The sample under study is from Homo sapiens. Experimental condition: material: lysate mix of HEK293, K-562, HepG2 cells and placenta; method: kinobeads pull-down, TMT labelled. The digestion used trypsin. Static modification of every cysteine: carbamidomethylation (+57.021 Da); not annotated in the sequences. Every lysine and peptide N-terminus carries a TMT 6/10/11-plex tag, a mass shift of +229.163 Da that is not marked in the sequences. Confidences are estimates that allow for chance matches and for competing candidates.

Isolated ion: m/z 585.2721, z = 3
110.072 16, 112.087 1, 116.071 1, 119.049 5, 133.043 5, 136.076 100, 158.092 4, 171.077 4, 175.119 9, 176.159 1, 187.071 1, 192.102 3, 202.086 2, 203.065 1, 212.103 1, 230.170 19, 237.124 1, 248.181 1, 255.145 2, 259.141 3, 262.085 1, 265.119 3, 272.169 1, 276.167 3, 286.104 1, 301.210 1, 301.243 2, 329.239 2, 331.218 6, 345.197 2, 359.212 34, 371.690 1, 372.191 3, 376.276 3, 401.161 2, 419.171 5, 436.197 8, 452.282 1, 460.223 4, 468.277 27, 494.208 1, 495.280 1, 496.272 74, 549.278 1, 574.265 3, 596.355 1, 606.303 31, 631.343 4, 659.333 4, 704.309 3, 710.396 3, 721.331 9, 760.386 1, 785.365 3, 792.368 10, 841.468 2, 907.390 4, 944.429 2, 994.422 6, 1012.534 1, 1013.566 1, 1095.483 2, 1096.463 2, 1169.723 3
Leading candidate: EHYTSDADGLCTR
Est. probability: 0.99
Modified residues: only the fixed ones; Molecular formula: C69[13C]4H113N20[15N]O27S; Error: +0.3 ppm; Share of listed intensity explained: 86%; Backbone bonds with an ion: 12 of 12; From protein: Tyrosine-protein kinase CSK (CSK, P41240); Protein positions: 154-166; Taxon: Homo sapiens; Neutral mass: 1752.794 Da; Termini: one end was not made by the enzyme; Order taken from the database: none
Assignments: {"y1+": 175.119, "y2+": 276.167, "y3+": 436.197, "y4+": 549.278, "y5+": 606.303, "y6+": 721.331, "y7+": 792.368, "y8+": 907.390, "y9+": 994.422, "y10+": 1095.483, "b1+": 359.212, "b2+": 496.272, "b3+": 659.333, "b4+": 760.386, "y1-NH3+": 158.092, "y2-NH3+": 259.141, "y3-NH3+": 419.171, "y6-NH3+": 704.309, "b4-H2O++": 371.690, "b6-H2O+": 944.429, "a1+": 331.218, "a2+": 468.277, "a3+": 631.343, "int. DA": 187.071, "int. SD": 203.065, "int. YT-CO": 237.124, "int. CT": 262.085, "int. YT": 265.119, "immonium H": 110.072, "immonium R-NH3": 112.087, "immonium C(cam)": 133.043, "immonium Y": 136.076, "tag ion": 230.170}